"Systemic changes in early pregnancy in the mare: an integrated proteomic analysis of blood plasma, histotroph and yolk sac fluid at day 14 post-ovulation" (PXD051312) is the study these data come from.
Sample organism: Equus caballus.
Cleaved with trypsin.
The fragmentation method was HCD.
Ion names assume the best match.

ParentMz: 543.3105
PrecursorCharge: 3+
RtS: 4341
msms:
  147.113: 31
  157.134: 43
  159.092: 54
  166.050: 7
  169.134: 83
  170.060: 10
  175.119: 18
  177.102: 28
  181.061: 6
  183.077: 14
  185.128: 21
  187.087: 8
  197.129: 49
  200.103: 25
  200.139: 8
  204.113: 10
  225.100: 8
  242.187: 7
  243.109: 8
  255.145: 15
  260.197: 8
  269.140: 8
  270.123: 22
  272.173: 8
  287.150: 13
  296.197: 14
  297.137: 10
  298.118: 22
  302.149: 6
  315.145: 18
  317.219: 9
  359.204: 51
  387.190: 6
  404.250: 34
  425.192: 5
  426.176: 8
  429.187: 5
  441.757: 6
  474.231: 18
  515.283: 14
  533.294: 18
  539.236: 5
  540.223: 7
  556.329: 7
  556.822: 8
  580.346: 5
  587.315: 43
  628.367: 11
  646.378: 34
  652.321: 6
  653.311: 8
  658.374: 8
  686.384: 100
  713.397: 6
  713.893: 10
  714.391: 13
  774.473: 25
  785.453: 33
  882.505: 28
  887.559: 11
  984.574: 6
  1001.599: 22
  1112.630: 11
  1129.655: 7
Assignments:
147.113 → y1
260.197 → y2
317.219 → y3
404.250 → y4
533.294 → y5
646.378 → y6
774.473 → y7
887.559 → y8
1001.599 → y9
1129.655 → y10
658.374 → y11++
185.128 → b2
242.187 → y2-H2O
515.283 → y5-H2O
628.367 → y6-H2O
984.574 → y9-NH3
1112.630 → y10-NH3
556.329 → y10-H2O++
556.822 → y10-NH3++
713.397 → y12-H2O++
713.893 → y12-NH3++
157.134 → a2
387.190 → int LESG
429.187 → int WQN
159.092 → immonium W
714.391 → y12-NH3++ isotope
Putative peptide: IAQWQNLKLESGLK
Probability: 99%
Elemental formula: C74H122N20O21
Monoisotopic mass: 1626.9093 Da
Precursor mass error: +0.2 ppm
Explained intensity: 37%
Backbone bonds with an ion: 12 of 13
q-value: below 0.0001
Protein match: Alpha-2-macroglobulin (A2M, F6RI47)
Protein positions: 175-188
Observed mass: 1626.910 Da
Order taken from the database: I1-A2
Probably mixed in: GFPVVLDSPR [z=2] - y1 175.119, y2 272.173, b3 302.149, y3 359.204, y4 474.231, y5 587.315, y6 686.384, y7 785.453, y8 882.505